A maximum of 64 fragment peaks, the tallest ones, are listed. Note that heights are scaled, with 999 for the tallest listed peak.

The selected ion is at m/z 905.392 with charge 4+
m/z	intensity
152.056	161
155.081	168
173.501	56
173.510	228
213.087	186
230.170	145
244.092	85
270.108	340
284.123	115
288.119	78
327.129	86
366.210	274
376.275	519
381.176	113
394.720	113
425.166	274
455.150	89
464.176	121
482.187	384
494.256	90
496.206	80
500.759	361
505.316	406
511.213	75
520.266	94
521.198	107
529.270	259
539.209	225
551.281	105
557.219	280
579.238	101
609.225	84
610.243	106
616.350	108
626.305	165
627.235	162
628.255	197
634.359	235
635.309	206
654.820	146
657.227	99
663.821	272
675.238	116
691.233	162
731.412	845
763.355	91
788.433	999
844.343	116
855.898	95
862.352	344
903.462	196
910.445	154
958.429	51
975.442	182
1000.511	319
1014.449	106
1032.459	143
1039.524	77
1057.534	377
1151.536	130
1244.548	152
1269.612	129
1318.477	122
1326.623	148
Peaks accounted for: 155.081 internal GP | 213.087 internal PD | 230.170 tag ion | 244.092 internal AGD | 270.108 internal DGP | 284.123 internal DAP | 288.119 internal SEA | 327.129 internal GPDG | 366.210 y4++ | 376.275 y1 | 381.176 internal DAPP | 394.720 y5++ | 425.166 internal PPDD | 482.187 internal PPDDG | 494.256 internal PPGEL | 496.206 internal PDGPE | 500.759 y7++ | 505.316 y2 | 520.266 y8-H2O++ | 529.270 y8++ | 539.209 internal PDGPDG | 551.281 internal PPGELG | 579.238 internal PPDDGP | 616.350 y3-H2O | 626.305 y10-H2O++ | 634.359 y3 | 635.309 y10++ | 654.820 y11-H2O++ | 657.227 b8-H2O | 663.821 y11++ | 675.238 b8 | 731.412 y4 | 788.433 y5 | 903.462 y6 | 910.445 y16++ | 1000.511 y7 | 1039.524 y8-H2O | 1057.534 y8 | 1269.612 y10 | 1318.477 b15 | 1326.623 y11
Potential peptides:
#1 GGGGDMAEP(ox)SEAGDAPPDDGPPGELGPDGPDGPEEK(tmt) (low, 50%)
#2 GGGGDM(ox)AEPSEAGDAPPDDGPPGELGPDGPDGPEEK(tmt) (very low, 20%)
#3 GGGGDMAEPSEAGDAPPDDGPP(ox)GELGPDGPDGPEEK(tmt) (very low, 10%)
Localization is not certain.

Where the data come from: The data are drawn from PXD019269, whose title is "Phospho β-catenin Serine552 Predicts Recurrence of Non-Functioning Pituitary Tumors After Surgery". The sample was sourced from Homo sapiens. Sample conditions: material: pituitary tumour tissue; clinical group: non-functioning pituitary tumour; extract: TiO2 phosphopeptide enrichment; tmt channels: non-invasive/non-recurrent (126), invasive (127, 129), recurrent (130); fraction: bRPLC fraction 4. The protein sample was treated with trypsin for digestion. Mass spectrometer: LTQ Orbitrap. Fragmentation method: HCD.